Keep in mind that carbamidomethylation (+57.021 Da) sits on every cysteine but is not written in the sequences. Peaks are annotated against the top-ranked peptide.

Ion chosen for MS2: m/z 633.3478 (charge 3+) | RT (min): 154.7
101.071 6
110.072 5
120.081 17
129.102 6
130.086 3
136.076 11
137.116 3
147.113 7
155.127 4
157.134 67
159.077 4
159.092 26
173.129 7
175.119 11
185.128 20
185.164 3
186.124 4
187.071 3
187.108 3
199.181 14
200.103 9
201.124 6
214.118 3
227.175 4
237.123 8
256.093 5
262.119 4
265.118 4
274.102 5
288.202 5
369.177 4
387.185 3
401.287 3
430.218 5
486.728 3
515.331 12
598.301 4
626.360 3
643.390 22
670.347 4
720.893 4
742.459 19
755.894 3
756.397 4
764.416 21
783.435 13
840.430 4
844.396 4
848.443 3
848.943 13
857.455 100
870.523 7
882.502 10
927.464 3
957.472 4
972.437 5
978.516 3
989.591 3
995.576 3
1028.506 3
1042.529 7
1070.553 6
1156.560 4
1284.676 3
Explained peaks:
y14^2: 857.455
a2: 157.134
imm W: 159.092
y5: 643.390
y13^2: 764.416
b2: 185.128
y6: 742.459
int IL-CO: 199.181
y14-NH3^2: 848.943
y4: 515.331
y1: 175.119
y7: 870.523
imm Q: 101.071
y2: 288.202
int WSR: 430.218
int IL: 227.175
b10: 1156.560
b7: 840.430
y13-NH3^2 iso1: 756.397
y12^2: 720.893
y11: 1284.676
y5-NH3: 626.360
b9: 1028.506
y13-NH3^2: 755.894
b8: 927.464
y3: 401.287
y14-H2O^2: 848.443
Match: AIWSRPESTQVQNILR, probability 99%
Molecular formula: C83H136N26O25
Error: +2.4 ppm
Taxon: Homo sapiens

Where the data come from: The sample analysed here came from Homo sapiens. Conditions of this sample: material: formalin-fixed paraffin-embedded tumor tissue; clinical group: diffuse large B-cell lymphoma; mixed: patient tumor and super-SILAC cell line standard; extract: tryptic peptides, strong anion exchange fractionation. The experiment used HCD for fragmentation.